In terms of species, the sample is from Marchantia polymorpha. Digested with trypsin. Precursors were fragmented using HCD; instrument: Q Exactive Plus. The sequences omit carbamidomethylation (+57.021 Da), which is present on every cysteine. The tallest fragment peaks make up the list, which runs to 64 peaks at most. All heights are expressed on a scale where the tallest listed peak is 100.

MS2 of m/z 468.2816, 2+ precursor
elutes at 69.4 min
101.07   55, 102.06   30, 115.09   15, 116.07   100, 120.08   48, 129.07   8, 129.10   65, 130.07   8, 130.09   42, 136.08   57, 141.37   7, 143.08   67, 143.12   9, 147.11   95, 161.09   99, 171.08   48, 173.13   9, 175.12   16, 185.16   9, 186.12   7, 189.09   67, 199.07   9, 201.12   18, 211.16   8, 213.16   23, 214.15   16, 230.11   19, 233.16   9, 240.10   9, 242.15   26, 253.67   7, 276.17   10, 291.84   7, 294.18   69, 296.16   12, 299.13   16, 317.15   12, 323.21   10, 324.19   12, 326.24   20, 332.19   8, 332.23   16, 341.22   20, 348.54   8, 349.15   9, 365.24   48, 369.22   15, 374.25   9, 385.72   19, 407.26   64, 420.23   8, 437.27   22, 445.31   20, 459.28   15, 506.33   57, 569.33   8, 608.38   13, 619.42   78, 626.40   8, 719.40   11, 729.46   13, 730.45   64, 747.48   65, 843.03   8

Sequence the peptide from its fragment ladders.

The uncharged mass of the precursor at m/z 468.2816 (2+) is 934.549 Da.

The y-ion series, read from the C-terminus, with a start of 19.018 (water plus a proton):
y1 147.11: +128.09 = K
y2 294.18: +147.07 = F
y3 407.26: +113.08 = L/I
y4 506.33: +99.07 = V
y5 619.42: +113.09 = L/I
y6 747.48: +128.06 = Q
Gap between the last y ion and the whole peptide (MH+): 188.08 = possibly G + M, or S + T (order not shown)

From a start of one proton (1.007), the b ions read from the N-terminal end:
b2 189.09: +188.08 = possibly S + T (order not shown)
b3 317.15: +128.06 = Q

Reading, N- to C-terminus: {188.08}QLVLFK (unresolved stretches are given as masses). L is written for L/I.

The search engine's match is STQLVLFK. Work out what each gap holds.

188.08 = ST (calculated 188.080)
Total: 934.549 Da calculated, 934.549 Da from the precursor.

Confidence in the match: 99%
Ion assignments: 101.07: imm. Q, 120.08: imm. F, 129.10: y1-H2O, 130.09: y1-NH3, 147.11: y1, 161.09: a2, 171.08: b2-H2O, 185.16: internal-LV-CO, 189.09: b2, 213.16: internal-LV, 214.15: internal-QL-CO, 230.11: internal-TQ, 242.15: internal-QL, 253.67: y4 2+, 276.17: y2-H2O, 294.18: y2, 299.13: b3-H2O, 317.15: b3, 326.24: internal-LVL, 341.22: internal-QLV, 407.26: y3, 459.28: prec-H2O 2+, 506.33: y4, 619.42: y5, 730.45: y6-NH3, 747.48: y6